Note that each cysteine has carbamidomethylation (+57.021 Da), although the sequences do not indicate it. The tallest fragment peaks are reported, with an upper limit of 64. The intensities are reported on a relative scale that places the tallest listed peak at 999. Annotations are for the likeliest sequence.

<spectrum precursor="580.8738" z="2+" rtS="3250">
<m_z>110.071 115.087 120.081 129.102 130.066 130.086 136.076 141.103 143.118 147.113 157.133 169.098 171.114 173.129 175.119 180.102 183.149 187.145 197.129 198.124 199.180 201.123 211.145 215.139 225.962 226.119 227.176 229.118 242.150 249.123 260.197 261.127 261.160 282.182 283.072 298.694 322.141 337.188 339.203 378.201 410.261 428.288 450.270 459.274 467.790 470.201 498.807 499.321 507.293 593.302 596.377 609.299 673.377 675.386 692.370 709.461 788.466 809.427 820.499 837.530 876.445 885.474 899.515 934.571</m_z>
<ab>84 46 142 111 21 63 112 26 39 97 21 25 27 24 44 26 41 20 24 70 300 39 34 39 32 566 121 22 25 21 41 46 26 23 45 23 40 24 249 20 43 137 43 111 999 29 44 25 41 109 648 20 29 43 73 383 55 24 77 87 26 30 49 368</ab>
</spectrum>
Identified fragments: 147.113 y1 +K, 260.197 y2 +L, 428.288 y4 +PA, 499.321 y5 +A, 596.377 y6 +P, 298.694 y6++, 709.461 y7 +L, 934.571 y9 +PQ, 467.790 y9++, 227.176 b2 +LL, 129.102 y1-H2O, 130.086 y1-NH3, 820.499 y8-NH3, 459.274 y9-NH3++, 199.180 a2, 141.103 int PA-CO, 169.098 int PA, 183.149 int LP-CO, 198.124 int PQ-CO, 211.145 int LP, 226.119 int PQ, 242.150 int QL, 282.182 int LPA, 337.188 int PAPA, 339.203 int LPQ, 450.270 int PAPAL, 507.293 int PQLPA
Putative peptide: LLPQLPAPALK, 99%
Mods: none
Molecular formula: C56H97N13O13
Calculated mass: 1159.7329 Da
Backbone bonds with an ion: 7 of 10
Measured neutral mass: 1159.733 Da
Stretches of unproven order: P3-Q4, P8-A9

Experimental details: Source species: Scophthalmus maximus. Sample details: material: liver lipid droplets; time: 48 hours post-injection; treatment: PBS injection (control). Enzymatic digestion was performed using trypsin. Acquisition: HCD on Q Exactive HF.